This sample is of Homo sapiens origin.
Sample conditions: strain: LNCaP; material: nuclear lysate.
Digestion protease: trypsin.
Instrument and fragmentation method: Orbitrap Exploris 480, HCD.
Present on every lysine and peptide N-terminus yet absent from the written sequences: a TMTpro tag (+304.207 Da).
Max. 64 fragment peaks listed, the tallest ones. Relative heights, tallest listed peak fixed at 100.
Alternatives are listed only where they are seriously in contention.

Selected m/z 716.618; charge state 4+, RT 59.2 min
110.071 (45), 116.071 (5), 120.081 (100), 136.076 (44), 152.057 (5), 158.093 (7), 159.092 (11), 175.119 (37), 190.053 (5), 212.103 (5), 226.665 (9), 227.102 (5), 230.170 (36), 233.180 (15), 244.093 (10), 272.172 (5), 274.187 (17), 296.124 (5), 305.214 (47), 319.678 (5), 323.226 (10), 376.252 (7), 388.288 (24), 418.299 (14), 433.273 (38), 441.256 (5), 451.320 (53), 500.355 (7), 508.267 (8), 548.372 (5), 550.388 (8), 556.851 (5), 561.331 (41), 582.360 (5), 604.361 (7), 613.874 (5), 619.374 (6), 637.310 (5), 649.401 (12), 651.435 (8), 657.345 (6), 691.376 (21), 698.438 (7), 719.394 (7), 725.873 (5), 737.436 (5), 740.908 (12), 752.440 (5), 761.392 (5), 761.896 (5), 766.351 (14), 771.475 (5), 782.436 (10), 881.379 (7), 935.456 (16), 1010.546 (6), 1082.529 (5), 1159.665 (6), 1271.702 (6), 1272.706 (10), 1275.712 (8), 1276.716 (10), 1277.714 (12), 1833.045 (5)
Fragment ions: 120.081 is immonium F | 305.214 is intact tag | 110.071 is immonium H | 561.331 is b2 | 433.273 is b1 | 175.119 is y1 | 935.456 is b5 | 766.351 is y5 | 159.092 is immonium W | 508.267 is y3 | 881.379 is y6 | 158.093 is y1-17 | 657.345 is y7^2+ | 761.896 is y9^2+ iso1 | 637.310 is y4 | 1082.529 is b6 | 761.392 is y9^2+ | 725.873 is y8^2+
Leading candidate: QQMQDFFLAHKDEEWFR
Assignment confidence: 0.99
Modifications: only the fixed ones | Formula: C119[13C]14H193N29[15N]4O35S | Calculated monoisotopic mass: 2862.4409 Da | Matched intensity: 45% | Observed mass: 2862.443 Da | Residues the ladder does not order: M3-D5, F7-L8, W15-F16